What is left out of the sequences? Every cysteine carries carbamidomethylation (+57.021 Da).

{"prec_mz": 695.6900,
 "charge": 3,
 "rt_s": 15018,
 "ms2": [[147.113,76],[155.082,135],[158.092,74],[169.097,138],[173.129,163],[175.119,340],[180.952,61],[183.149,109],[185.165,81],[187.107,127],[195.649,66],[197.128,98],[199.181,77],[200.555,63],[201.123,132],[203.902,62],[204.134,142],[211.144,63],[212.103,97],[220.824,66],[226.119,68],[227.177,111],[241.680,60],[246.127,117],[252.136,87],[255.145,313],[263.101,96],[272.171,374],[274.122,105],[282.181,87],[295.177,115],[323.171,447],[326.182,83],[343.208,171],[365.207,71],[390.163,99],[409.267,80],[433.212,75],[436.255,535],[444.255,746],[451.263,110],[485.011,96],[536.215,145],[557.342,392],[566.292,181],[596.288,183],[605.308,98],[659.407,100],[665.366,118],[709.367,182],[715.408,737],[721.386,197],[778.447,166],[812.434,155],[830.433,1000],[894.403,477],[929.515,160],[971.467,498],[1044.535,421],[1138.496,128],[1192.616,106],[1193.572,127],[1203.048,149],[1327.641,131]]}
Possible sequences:
1. (+43.01)-AAPGPALCLFDVDGTLTAPR | good
Chemical formula: C91H145N25O29S; Calculated mass: 2084.0361 Da; Mass error: +5.8 ppm; Explained intensity: 59%; Protein: Phosphomannomutase 2 (PMM2, O15305); Protein positions: 2-21; Observed mass: 2084.048 Da; Residues the ladder does not order: A1-F10, G14-T15
Matched peaks: 175.119 (y(1) +R), 272.171 (y(2) +P), 343.208 (y(3) +A), 444.255 (y(4) +T), 557.342 (y(5) +L), 715.408 (y(7) +GT), 830.433 (y(8) +D), 929.515 (y(9) +V), 1044.535 (y(10) +D), 326.182 (y(3)-NH3), 812.434 (y(8)-H2O), 158.092 (a(2)), 255.145 (a(3)), 155.082 (int. PG), 169.097 (int. AP), 226.119 (int. APG), 246.127 (int. LC-CO), 252.136 (int. PGP), 263.101 (int. FD), 274.122 (int. LC), 282.181 (int. PAL), 323.171 (int. APGP), 436.255 (int. PGPAL), 536.215 (int. CLFD), 596.288 (int. PGPALC)

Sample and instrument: The sample was sourced from Homo sapiens. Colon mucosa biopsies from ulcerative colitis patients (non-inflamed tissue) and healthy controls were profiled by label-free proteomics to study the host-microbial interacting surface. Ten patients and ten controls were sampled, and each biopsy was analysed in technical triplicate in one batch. Sample conditions: material: colon mucosa biopsy (sigmoid); clinical group: ulcerative colitis (non-inflamed tissue); method: nanoLC C18, Q Exactive Plus, positive DDA, label-free. Protease used: trypsin. Spectra were acquired by HCD fragmentation.